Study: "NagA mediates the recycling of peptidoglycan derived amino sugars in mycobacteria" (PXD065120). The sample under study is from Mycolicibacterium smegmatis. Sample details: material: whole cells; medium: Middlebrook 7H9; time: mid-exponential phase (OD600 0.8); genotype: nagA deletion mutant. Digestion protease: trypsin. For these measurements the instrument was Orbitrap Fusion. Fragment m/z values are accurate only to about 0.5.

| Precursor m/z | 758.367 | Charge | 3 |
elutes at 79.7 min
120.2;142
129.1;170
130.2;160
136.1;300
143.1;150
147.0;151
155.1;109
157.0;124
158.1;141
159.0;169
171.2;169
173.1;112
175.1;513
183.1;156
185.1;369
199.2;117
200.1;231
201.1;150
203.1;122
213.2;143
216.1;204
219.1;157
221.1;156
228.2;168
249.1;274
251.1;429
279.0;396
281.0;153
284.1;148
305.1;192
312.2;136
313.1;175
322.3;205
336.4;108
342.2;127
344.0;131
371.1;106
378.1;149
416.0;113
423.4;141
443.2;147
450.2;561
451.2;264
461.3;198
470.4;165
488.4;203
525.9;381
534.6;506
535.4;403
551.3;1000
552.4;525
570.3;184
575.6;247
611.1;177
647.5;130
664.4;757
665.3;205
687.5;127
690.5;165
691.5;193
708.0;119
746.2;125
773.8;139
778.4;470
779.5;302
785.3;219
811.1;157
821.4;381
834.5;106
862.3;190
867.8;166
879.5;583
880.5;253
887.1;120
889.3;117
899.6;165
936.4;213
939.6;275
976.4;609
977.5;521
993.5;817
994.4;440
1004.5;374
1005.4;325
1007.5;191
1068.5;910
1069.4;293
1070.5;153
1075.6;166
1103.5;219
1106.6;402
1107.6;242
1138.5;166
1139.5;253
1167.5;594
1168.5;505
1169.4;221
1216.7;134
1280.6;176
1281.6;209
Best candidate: M[Oxidation]TEERFEEVINTNLTGAFR (prob. 0.99)
Mods: oxidation on M1
Elemental formula: C97H153N27O34S
Theoretical neutral mass: 2272.0794 Da
Matched intensity: 42%
Bonds covered: 13 of 18
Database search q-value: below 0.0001
From protein: 3-oxoacyl-[acyl-carrier-protein] reductase MabA (mabA, P71534)
Order not fixed by the main ion series: M1-T2, E4-E7, G16-A17
Peak labels: [(175.1, "y(1)+"), (322.3, "y(2)+"), (450.2, "y(4)+"), (551.3, "y(5)+"), (664.4, "y(6)+"), (778.4, "y(7)+"), (879.5, "y(8)+"), (993.5, "y(9)+"), (1106.6, "y(10)+"), (249.1, "b(2)+"), (378.1, "b(3)+"), (470.4, "b(7)++"), (1068.5, "b(8)+"), (1167.5, "b(9)+"), (1280.6, "b(10)+"), (976.4, "b(17)++"), (158.1, "y(1)-NH3+"), (305.1, "y(2)-NH3+"), (221.1, "a(2)+"), (665.3, "y(6)+ M+1"), (779.5, "y(7)+ M+1"), (880.5, "y(8)+ M+1"), (994.4, "y(9)+ M+1"), (1069.4, "b(8)+ M+1"), (1107.6, "y(10)+ M+1"), (1168.5, "b(9)+ M+1")]